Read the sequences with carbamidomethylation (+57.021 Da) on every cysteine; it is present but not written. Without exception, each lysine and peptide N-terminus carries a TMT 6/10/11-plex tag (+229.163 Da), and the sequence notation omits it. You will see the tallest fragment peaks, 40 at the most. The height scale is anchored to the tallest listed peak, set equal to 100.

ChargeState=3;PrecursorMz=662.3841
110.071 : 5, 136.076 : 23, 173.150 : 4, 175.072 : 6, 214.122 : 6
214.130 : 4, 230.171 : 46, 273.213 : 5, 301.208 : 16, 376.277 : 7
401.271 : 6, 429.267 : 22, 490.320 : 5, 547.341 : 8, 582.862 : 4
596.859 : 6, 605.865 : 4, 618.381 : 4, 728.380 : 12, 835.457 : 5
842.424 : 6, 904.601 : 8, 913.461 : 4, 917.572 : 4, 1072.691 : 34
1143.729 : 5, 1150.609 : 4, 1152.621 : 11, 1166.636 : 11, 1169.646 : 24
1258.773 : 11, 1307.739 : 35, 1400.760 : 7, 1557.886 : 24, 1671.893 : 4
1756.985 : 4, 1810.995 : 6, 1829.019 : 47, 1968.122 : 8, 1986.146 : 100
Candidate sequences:
1) AQPSDNAPAKGNK	0.99
Formula: C77[13C]12H148N21[15N]3O26 | Share of listed intensity explained: 33% | Protein match: Myc box-dependent-interacting protein 1 (BIN1, O00499) | Taxon: Homo sapiens | Residues the ladder does not order: P3-D5, P8-A9
Explained peaks: 230.17 [tag ion]; 273.21 [a1+]; 301.21 [b1+]; 376.28 [y1+]; 401.27 [a2+]; 429.27 [b2+]; 490.32 [y2+]; 547.34 [y3+]; 728.38 [b5+]; 842.42 [b6+]; 904.60 [y4+]; 913.46 [b7+]; 1072.69 [y6+]; 1143.73 [y7+]

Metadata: This sample is of Homo sapiens origin. Recorded for this sample: strain: iPSC line with NKX2-1 GFP and SFTPC tdTomato reporters; material: iPSC-derived alveolar epithelial type 2 cells; genotype: doxycycline-inducible KRAS G12D in AAVS1; extract: whole proteome; tmt mix: doxycycline vs vehicle. Enzymatic digestion was performed using trypsin. The instrument used was Q Exactive HF-X. Processing: isotope clusters collapsed and converted to charge 1; other peaks left as measured.